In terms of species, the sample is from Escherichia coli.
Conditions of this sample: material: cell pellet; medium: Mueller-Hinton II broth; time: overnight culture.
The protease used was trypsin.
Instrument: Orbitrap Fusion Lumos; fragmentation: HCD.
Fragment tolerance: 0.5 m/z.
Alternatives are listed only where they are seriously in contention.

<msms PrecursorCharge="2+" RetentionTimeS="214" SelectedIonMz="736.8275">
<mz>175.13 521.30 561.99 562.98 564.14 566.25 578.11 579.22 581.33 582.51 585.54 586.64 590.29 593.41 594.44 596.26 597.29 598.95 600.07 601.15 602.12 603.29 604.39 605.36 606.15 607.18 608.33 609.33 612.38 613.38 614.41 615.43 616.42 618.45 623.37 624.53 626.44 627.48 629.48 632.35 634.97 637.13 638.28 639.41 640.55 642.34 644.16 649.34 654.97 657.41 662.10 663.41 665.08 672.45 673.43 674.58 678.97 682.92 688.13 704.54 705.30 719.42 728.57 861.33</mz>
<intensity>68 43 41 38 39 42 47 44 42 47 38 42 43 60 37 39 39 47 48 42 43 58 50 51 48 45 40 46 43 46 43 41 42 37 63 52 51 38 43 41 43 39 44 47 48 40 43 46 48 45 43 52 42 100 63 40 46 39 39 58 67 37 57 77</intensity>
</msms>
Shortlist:
- GM(+15.99)GSLGAM(+15.99)SKGSSDR: firm
Modified residues: oxidation on M2 and oxidation on M8
Formula: C55H97N19O24S2
Precursor mass error: +0.6 ppm
Share of listed intensity explained: 7%
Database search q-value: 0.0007
Protein match: Inosine-5'-monophosphate dehydrogenase (guaB, P0ADG8)
Residues: 387-401
Taxon: Escherichia coli
Order not shown by the fragments: G1-A7, M8-S9, G11-D14
Marked peaks:
* 175.13 = y1
* 521.30 = y5
* 590.29 = b7
* 649.34 = y6